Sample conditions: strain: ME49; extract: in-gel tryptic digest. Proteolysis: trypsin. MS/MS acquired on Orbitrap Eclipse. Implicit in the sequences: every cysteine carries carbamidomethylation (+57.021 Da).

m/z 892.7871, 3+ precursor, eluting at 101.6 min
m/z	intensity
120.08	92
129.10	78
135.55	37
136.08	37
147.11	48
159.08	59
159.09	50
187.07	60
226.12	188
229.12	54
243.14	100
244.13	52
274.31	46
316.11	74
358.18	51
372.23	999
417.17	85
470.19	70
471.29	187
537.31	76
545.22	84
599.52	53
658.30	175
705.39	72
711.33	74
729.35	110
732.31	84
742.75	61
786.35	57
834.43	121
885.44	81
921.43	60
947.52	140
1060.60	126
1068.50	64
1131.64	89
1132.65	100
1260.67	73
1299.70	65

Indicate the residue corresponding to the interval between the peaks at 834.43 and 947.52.
The distance between the peaks is 113.09, which fits the residue mass of leucine or isoleucine (L/I), 113.08.

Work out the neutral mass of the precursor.
Neutral mass = 3 × (m/z − 1.00728) = 2675.339 Da.

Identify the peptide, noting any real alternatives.
DAETAGLAGVESSGTAQALLEYAVPQK
Confidence: 0.99
Close rivals: -

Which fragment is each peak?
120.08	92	?
129.10	78	y1-H2O
135.55	37	?
136.08	37	imm Y
147.11	48	y1
159.08	59	a2
159.09	50	?
187.07	60	b2
226.12	188	PQ internal
229.12	54	VE internal
243.14	100	LE internal
244.13	52	?
274.31	46	?
316.11	74	b3
358.18	51	?
372.23	999	y3
417.17	85	b4
470.19	70	b5-H2O
471.29	187	y4
537.31	76	?
545.22	84	b6
599.52	53	?
658.30	175	b7
705.39	72	y6
711.33	74	b8-H2O
729.35	110	b8
732.31	84	?
742.75	61	?
786.35	57	b9
834.43	121	y7
885.44	81	b10
921.43	60	?
947.52	140	y8
1060.60	126	y9
1068.50	64	?
1131.64	89	y10
1132.65	100	y10 13C
1260.67	73	?
1299.70	65	?

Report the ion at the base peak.
Peak at m/z 372.23, assigned y3: the last 3 residues (PQK), charge 1+.